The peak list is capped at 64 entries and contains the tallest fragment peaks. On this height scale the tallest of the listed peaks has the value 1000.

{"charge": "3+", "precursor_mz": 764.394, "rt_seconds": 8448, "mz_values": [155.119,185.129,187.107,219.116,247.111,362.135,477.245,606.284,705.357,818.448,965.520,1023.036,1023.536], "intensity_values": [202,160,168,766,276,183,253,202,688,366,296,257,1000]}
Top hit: M[+15.9949]VDALEERPVVAFIVEGSSAR - 0.90
Modified residues: oxidation on M1; Calculated monoisotopic mass: 2290.1627 Da; Backbone bonds with an ion: 7 of 20; Neutral mass: 2290.160 Da; Residues whose order the peaks leave open: M1-V2, A4-A12, G17-R21
Assignments:
  477.25 y(5)
  606.28 y(6)
  705.36 y(7)
  818.45 y(8)
  965.52 y(9)
  1023.04 y(19)++
  247.11 b(2)
  362.14 b(3)
  219.12 a(2)
  185.13 internal-AL

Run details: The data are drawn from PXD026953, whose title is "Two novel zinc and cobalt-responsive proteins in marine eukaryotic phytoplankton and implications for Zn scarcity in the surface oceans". The sample: organism: Thalassiosira pseudonana; strain: CCMP1335; material: whole cells; treatment: cobalt added (no zinc); time: log phase; medium: EDTA-buffered trace metal seawater medium. Digestion protease: trypsin. Instrument for these spectra: Q Exactive.